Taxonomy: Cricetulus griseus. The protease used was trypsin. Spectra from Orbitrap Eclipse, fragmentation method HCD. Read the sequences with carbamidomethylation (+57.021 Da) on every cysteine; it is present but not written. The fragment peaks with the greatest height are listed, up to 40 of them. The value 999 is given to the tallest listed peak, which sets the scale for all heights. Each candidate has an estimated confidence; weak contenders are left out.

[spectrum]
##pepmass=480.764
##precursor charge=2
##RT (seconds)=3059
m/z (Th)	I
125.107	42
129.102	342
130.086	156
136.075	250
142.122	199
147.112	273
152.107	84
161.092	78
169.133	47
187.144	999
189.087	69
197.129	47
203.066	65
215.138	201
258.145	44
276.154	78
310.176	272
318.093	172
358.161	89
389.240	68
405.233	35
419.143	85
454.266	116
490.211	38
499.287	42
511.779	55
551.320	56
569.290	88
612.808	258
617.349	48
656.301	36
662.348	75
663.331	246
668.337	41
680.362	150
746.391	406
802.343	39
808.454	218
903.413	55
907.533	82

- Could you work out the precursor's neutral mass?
  959.513 Da [(m/z − 1.00728) × 2].

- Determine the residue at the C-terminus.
  Lysine (K)

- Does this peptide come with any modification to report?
  Nope.

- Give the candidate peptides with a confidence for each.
  1. TIEEVIEK [near certain]

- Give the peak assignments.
  y1-H2O	129.102
y1-NH3	130.086
y1	147.112
a2	187.144
b2-H2O	197.129
b2	215.138
y2-H2O	258.145
y2	276.154
int(EEV)	358.161
y3	389.240
y5	617.349
y6	746.391

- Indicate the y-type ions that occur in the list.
  y1, y2, y3, y5 and y6.

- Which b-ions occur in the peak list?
  b2.

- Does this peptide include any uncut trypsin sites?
  No.